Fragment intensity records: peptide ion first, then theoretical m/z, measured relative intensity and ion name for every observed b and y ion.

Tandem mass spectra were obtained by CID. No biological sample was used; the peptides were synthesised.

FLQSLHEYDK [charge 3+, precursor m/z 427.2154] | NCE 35
261.16 150 <b2>, 262.14 20 <y2>, 346.16 20 <y5++>
389.22 20 <b3>, 402.70 20 <y6++>, 446.21 130 <y7++>
476.25 20 <b4>, 510.24 999 <y8++>, 554.25 20 <y4>
567.27 330 <b9++>

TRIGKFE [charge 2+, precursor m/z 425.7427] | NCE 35
148.06 140 <y1>, 240.63 110 <y4++>, 258.16 100 <b2>
278.68 20 <b5++>, 295.13 529 <y2>, 352.22 999 <b6++>
371.24 60 <b3>, 375.22 30 <y6++>, 480.25 40 <y4>
556.36 859 <b5>, 593.33 110 <y5>, 703.42 170 <b6>

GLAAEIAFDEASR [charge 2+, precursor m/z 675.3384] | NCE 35
242.15 40 <b3>, 262.15 120 <y2>, 313.19 50 <b4>
333.19 80 <y3>, 398.19 10 <y7++>, 442.23 170 <b5>
462.23 140 <y4>, 519.25 10 <y9++>, 555.31 490 <b6>
577.26 370 <y5>, 590.29 70 <y11++>, 626.35 549 <b7>
646.83 40 <y12++>, 724.33 859 <y6>, 773.42 300 <b8>
795.36 999 <y7>, 888.45 110 <b9>, 908.45 460 <y8>
1017.49 90 <b10>, 1037.49 200 <y9>, 1088.53 190 <b11>
1108.53 80 <y10>, 1175.56 80 <b12>, 1179.56 30 <y11>